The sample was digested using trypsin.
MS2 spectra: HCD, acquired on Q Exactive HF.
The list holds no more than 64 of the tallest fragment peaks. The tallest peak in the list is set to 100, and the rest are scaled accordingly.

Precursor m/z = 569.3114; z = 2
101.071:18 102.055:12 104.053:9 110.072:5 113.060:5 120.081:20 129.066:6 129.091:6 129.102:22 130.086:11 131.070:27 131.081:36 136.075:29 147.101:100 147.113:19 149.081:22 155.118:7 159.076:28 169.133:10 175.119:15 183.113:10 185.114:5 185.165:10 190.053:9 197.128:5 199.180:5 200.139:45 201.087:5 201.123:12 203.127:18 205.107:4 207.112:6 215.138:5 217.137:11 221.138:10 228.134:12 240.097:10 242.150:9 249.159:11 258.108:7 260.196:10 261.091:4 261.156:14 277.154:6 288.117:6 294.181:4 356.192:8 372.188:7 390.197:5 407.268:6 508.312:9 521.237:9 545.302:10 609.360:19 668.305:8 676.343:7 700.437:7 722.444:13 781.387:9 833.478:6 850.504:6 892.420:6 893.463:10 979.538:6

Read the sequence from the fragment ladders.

For precursor m/z 569.3114 and charge 2+: neutral mass 1136.608 Da.

Starting from water plus a proton (19.018), the y series reads from the C-terminus:
y1 147.113: +128.095 = K
y2 260.196: +113.083 = L/I
y3 407.268: +147.072 = F
y4 508.312: +101.044 = T
y5 609.360: +101.048 = T
y6 722.444: +113.084 = L/I
y7 850.504: +128.060 = Q
y8 979.538: +129.034 = E
Spacing between the final y ion and MH+: 158.08 = possibly A + S, or G + T

In the b series, reading runs from the N-terminus and begins at a proton (1.007):
b2 159.076: +158.069 = possibly A + S, or G + T
b3 288.117: +129.041 = E

The steps fix [158.069 Da]EQLTTFLK, where a mass stands for residues that they leave open. Leu and Ile weigh the same, so both are written L.

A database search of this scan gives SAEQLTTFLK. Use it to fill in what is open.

SA weighs 158.069, for the gap of 158.069.
The whole peptide comes to 1136.608 Da, against 1136.608 measured.

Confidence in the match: firm, 99%
Matched peaks:
ion	m/z
immonium Q	101.071
immonium E	102.055
immonium F	120.081
y1-H2O	129.102
y1-NH3	130.086
a2	131.081
y1	147.113
b2	159.076
y2	260.196
b3	288.117
y3	407.268
y4	508.312
y5	609.360
y6	722.444
y7-NH3	833.478
y7	850.504
y8	979.538